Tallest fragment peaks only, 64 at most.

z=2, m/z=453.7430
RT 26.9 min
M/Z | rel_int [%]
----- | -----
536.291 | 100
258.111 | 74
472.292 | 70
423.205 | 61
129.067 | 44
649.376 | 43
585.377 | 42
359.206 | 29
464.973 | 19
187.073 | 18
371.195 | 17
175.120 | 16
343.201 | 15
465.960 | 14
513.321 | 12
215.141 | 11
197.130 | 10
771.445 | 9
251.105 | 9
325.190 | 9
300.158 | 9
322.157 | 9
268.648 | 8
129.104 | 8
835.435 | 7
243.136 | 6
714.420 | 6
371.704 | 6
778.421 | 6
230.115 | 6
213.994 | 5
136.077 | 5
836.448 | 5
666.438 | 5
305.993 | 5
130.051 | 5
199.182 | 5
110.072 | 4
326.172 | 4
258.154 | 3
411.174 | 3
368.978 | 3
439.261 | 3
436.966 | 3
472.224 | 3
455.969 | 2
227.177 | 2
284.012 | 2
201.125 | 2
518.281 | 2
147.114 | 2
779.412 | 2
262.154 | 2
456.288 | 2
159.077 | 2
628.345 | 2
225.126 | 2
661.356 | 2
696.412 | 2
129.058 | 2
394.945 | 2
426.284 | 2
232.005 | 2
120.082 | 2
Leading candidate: AGEILTM[+15.9949]R
Confidence: 99%
Modified residues: oxidation on M7; Matched intensity: 81%; Protein match: ATP-binding cassette sub-family B member 5 (ABCB5, Q2M3G0); Protein positions: 760-767; Taxon: Homo sapiens; Neutral mass: 905.471 Da
Ion assignments:
m/z 536.29: y4
m/z 258.11: b3
m/z 472.29: y4-CH4SO
m/z 423.21: y3
m/z 129.07: b2
m/z 649.38: y5
m/z 585.38: y5-CH4SO
m/z 359.21: y3-CH4SO
m/z 187.07: int GE
m/z 371.20: b4
m/z 175.12: y1
m/z 343.20: a4
m/z 215.14: int LT
m/z 197.13: int LT-H2O
m/z 771.45: y7-CH4SO
m/z 325.19: y5²⁺
m/z 300.16: int GEI
m/z 322.16: y2
m/z 268.65: y4²⁺
m/z 835.44: y7
m/z 243.14: int EI
m/z 714.42: y6-CH4SO
m/z 778.42: y6
m/z 230.12: a3
m/z 199.18: int IL-CO
m/z 227.18: int IL
m/z 518.28: y4-H2O
m/z 159.08: int GE-CO
m/z 225.13: int EI-H2O

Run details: Sample source (organism): Homo sapiens. The digestion used trypsin. Fragmentation mode: HCD.